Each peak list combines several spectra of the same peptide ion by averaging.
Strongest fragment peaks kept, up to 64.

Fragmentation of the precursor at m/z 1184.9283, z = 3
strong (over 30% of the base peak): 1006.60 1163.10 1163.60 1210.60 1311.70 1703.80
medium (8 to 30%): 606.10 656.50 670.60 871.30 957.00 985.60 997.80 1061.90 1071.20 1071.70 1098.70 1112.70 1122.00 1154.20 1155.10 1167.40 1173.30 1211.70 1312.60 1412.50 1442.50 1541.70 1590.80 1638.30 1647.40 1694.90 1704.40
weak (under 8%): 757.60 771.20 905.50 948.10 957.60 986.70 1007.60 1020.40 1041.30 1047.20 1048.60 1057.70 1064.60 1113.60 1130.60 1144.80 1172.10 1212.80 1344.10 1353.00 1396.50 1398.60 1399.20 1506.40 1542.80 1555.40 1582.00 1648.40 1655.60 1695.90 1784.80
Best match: TDLYAATIGELEQHLEQVETTPQNNSPEALLK (99%)
Modified residues: none; Calculated mass: 3551.7631 Da; Share of listed intensity explained: 61%; Bonds covered: 13 of 31; Protein: Nucleoporin nup45 (nup45, Q09793); Location: 356-387
Assignments: 606.10 y11 2+ | 656.50 y12 2+ | 948.10 b17-H2O 2+ | 957.00 b17 2+ | 985.60 y9 | 986.70 y9 iso1 | 1006.60 b18 2+ | 1061.90 b19-H2O 2+ | 1071.20 b19 2+ | 1112.70 b20-H2O 2+ | 1122.00 b20 2+ | 1130.60 b11-H2O | 1163.10 b21-H2O 2+ | 1172.10 b21 2+ | 1210.60 y11 | 1211.70 y11 iso1 | 1311.70 y12 | 1312.60 y12 iso1 | 1398.60 b25 2+ | 1442.50 b26 2+ | 1541.70 y14 | 1555.40 b28 2+ | 1590.80 b29 2+ | 1638.30 b30-H2O 2+ | 1647.40 b30 2+ | 1694.90 b31-H2O 2+ | 1703.80 b31 2+ | 1784.80 b16

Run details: The sample comes from Schizosaccharomyces pombe. The fragmentation method was CID. Fragment masses are of low resolution, good to about 0.5 m/z.